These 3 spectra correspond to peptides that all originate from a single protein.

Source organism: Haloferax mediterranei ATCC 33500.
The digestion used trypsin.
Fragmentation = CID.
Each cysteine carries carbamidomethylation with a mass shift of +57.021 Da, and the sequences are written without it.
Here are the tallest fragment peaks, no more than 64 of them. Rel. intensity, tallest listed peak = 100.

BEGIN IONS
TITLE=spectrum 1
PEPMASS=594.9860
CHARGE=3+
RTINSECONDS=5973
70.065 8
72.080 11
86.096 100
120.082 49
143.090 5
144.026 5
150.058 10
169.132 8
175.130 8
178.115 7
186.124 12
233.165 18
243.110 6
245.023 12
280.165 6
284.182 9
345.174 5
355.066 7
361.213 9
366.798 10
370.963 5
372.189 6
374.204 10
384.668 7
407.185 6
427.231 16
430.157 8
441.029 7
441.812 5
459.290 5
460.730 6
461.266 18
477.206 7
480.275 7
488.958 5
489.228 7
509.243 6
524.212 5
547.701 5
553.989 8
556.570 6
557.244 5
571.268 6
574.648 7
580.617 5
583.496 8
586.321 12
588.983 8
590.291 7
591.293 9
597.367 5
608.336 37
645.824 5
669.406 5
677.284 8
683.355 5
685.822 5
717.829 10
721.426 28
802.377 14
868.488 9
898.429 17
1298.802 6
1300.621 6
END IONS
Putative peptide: IANQYPDLFIFVQSK (0.99)
Peak labels: 461.266 = y4, 608.336 = y5 +F, 721.426 = y6 +I, 361.213 = y6 2+, 868.488 = y7 +F, 427.231 = b4, 590.291 = b5 +Y, 802.377 = b7 +PD, 345.174 = y3-NH3, 898.429 = b8-NH3, 588.983 = prec-H2O 3+, 243.110 = int. NQ, 477.206 = int. ANQY, 489.228 = int. YPDL, 586.321 = int. PDLFI, 70.065 = immonium P, 72.080 = immonium V, 86.096 = immonium L/I, 120.082 = immonium F

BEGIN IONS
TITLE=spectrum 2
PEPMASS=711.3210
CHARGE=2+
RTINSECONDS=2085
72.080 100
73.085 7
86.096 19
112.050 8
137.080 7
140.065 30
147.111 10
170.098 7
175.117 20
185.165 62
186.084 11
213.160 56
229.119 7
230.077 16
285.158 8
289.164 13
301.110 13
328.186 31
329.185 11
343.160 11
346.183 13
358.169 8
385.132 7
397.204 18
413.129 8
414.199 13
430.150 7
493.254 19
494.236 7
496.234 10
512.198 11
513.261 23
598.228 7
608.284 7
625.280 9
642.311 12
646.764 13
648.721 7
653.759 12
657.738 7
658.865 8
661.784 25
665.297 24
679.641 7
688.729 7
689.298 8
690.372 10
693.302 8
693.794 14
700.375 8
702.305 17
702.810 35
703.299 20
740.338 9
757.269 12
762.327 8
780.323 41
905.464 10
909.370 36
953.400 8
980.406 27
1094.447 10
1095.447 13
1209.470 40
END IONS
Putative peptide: VLDNAEDGDFGNR (0.99)
Peak labels: 175.117 = y1 +R, 289.164 = y2 +N, 346.183 = y3 +G, 493.254 = y4 +F, 608.284 = y5 +D, 665.297 = y6 +G, 780.323 = y7 +D, 909.370 = y8 +E, 980.406 = y9 +A, 1094.447 = y10 +N, 1209.470 = y11 +D, 661.784 = y12 2+ +L, 213.160 = b2 +VL, 328.186 = b3 +D, 513.261 = b5 +NA, 642.311 = b6 +E, 762.327 = y7-H2O, 496.234 = b5-NH3, 625.280 = b6-NH3, 185.165 = a2, 702.305 = prec-H2O 2+, 702.810 = prec-NH3 2+, 229.119 = int. LD, 230.077 = int. DN, 343.160 = int. LDN, 414.199 = int. LDNA, 72.080 = immonium V, 86.096 = immonium L/I, 73.085 = immonium V isotope, 1095.447 = y10 isotope

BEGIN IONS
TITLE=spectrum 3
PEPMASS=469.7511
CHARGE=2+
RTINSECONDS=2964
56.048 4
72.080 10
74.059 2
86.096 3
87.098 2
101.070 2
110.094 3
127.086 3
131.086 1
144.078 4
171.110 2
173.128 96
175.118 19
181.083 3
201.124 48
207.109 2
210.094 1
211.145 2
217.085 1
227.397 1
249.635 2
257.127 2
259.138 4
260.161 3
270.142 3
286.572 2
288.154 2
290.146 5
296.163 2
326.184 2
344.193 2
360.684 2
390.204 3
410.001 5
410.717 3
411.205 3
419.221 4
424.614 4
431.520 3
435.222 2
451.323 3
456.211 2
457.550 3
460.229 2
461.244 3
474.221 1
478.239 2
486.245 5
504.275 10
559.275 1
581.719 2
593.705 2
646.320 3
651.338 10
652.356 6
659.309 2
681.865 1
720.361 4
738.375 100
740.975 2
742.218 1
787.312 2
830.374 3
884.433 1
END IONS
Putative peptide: TVSFTLDR (0.99)
Peak labels: 175.118 = y1 +R, 290.146 = y2 +D, 504.275 = y4 +TL, 651.338 = y5 +F, 738.375 = y6 +S, 419.221 = y7 2+ +V, 201.124 = b2 +TV, 288.154 = b3 +S, 435.222 = b4 +F, 720.361 = y6-H2O, 360.684 = y6-H2O 2+, 270.142 = b3-H2O, 74.059 = a1, 173.128 = a2, 260.161 = a3, 72.080 = immonium V, 86.096 = immonium L/I

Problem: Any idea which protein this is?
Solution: ABC transporter substrate-binding protein (BM92_19575, M0IQ54).

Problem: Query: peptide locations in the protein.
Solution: TVSFTLDR (189-196), VLDNAEDGDFGNR (216-228), IANQYPDLFIFVQSK (528-542).

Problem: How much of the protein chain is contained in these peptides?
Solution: They account for 36 of the protein's 571 residues (6%).